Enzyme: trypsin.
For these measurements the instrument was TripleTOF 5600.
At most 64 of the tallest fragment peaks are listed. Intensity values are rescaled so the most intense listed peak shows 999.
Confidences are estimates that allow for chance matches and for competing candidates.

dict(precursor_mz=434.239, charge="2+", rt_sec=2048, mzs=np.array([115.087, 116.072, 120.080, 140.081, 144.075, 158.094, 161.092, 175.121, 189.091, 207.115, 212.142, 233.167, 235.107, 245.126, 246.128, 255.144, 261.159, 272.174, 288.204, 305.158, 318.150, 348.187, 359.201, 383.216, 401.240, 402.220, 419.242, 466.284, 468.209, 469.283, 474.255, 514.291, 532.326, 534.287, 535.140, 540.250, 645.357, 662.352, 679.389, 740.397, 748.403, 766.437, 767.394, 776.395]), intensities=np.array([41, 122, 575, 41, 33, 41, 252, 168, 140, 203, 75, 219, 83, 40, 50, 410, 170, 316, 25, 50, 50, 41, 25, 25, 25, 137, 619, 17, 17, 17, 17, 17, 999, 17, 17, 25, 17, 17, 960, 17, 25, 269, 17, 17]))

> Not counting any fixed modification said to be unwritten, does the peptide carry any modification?
No.

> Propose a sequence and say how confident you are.
  TSFLFPR 0.99

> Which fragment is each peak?
y1 +R at 175.121; y2 +P at 272.174; y3 +F at 419.242; y4 +L at 532.326; y5 +F at 679.389; y6 +S at 766.437; b2 +TS at 189.091; y1-NH3 at 158.094; y2-NH3 at 255.144; y3-NH3 at 402.220; b3-H2O at 318.150; a2 at 161.092; internal FL-CO at 233.167; internal FL at 261.159; Imm-F at 120.080

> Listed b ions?
b2.